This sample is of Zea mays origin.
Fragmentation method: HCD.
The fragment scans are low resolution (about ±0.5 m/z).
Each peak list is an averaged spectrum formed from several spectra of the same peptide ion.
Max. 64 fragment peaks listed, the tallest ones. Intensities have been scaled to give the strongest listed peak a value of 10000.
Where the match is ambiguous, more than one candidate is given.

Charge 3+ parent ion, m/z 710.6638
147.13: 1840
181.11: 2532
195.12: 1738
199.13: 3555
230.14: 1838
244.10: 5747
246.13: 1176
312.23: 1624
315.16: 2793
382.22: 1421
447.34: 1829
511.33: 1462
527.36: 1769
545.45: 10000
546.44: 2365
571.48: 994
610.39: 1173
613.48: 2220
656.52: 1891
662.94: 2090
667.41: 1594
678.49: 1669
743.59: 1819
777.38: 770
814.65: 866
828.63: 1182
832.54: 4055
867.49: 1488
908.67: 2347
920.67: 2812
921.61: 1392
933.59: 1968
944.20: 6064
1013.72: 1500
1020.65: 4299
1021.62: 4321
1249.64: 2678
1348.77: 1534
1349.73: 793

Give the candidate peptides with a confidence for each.
* NEAC(+57.02)IGHVNDSTSAEPTVTK (confidence 99%)

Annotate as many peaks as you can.
147.13 y1, 230.14 y2-H2O, 244.10 b2, 315.16 b3, 527.36 y5-H2O, 545.45 y5, 546.44 y5 13C, 656.52 y6-H2O, 743.59 y14(2+), 828.63 y16(2+), 832.54 y8, 908.67 y17(2+), 933.59 y9, 944.20 y18(2+), 1020.65 y10, 1249.64 y12, 1348.77 y13, 1349.73 y13 13C

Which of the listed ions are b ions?
b2 and b3.

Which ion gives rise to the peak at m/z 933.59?
The peak at m/z 933.59 is assigned to y9, which represents the last 9 residues (TSAEPTVTK), charge 1+.

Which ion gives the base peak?
Ion y5 is the peak at m/z 545.45: the last 5 residues (PTVTK), charge 1+.